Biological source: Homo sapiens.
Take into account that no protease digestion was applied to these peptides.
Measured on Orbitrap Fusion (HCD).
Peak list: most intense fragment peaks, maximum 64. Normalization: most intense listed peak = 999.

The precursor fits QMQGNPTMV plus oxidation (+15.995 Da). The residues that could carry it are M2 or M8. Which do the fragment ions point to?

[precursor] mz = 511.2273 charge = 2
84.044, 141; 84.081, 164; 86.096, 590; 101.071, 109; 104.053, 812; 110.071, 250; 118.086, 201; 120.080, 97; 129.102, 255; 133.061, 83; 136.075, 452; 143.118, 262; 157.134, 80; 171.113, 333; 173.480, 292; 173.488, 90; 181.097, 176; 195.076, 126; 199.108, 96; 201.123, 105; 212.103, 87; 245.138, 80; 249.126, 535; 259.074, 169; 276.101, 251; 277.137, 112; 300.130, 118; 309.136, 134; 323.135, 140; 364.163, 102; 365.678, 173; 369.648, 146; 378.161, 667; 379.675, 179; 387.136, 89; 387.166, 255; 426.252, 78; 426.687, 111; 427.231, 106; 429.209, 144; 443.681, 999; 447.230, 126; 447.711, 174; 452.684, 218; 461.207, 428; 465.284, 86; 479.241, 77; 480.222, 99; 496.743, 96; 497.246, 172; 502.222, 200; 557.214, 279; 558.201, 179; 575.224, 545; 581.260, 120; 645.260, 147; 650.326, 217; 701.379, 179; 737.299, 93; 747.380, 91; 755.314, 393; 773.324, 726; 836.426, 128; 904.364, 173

There is a fit between y(2) at 249.126, b(5) at 575.224 and b(7) at 773.324 and M2, and none between y(2) at 249.126, b(5) at 575.224 and b(7) at 773.324 and M8. M2 bears the modification, and the peptide is QM[+15.9949]QGNPTMV.

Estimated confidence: 0.98
Marked peaks:
84.04: immonium Q-NH3
101.07: a(1)
104.05: immonium M
118.09: y(1)
212.10: b(2)-CH4SO
249.13: y(2)
259.07: b(2)-NH3
276.10: b(2)
300.13: int(QGN)
387.14: b(3)-NH3
447.23: y(4)
502.22: precursor-H2O++
557.21: b(5)-H2O
558.20: b(5)-NH3
575.22: b(5)
755.31: b(7)-H2O
773.32: b(7)
904.36: b(8)